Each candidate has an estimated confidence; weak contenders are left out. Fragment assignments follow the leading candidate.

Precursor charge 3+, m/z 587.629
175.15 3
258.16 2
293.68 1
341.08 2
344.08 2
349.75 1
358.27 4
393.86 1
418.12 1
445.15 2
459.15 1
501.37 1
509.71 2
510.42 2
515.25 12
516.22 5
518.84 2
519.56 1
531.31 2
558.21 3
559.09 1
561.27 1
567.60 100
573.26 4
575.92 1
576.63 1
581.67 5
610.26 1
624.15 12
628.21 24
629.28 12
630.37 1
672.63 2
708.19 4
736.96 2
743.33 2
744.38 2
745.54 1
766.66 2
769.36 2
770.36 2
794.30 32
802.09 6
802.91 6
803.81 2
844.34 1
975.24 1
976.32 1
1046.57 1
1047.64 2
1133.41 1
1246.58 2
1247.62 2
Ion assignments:
mz,ion
175.15,y1
515.25,y5
258.16,y5(2+)
628.21,y6
743.33,y7
358.27,b4(2+)
567.60,b8(2+)
624.15,b9(2+)
708.19,b11(2+)
794.30,b13(2+)
769.36,b5-NH3
581.67,prec-H2O(3+)
516.22,y5 M+1
629.28,y6 M+1
Possible peptides:
1. [+229.1629]-AREEAMTDLPAGDR (confident, 99%)
Modifications: a TMT 6/10/11-plex tag on the N-terminus; Elemental formula: C69[13C]4H122N21[15N]O26S; Calculated mass: 1759.8726 Da; Intensity explained: 75%; Cleavages seen: 6 of 13; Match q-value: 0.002; Source protein: Death domain-containing protein CRADD (CRADD, P78560); Position in protein: 89-102; Measured neutral mass: 1759.865 Da

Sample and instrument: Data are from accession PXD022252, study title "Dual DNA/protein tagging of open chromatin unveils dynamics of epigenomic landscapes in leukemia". The sample was sourced from Homo sapiens. Sample details: material: nuclear lysate; extract: streptavidin enrichment of biotin-tagged chromatin proteins. For digestion, trypsin was used. The instrument was LTQ Orbitrap, and the fragmentation method was CID. The fragment scans are low resolution (about ±0.5 m/z).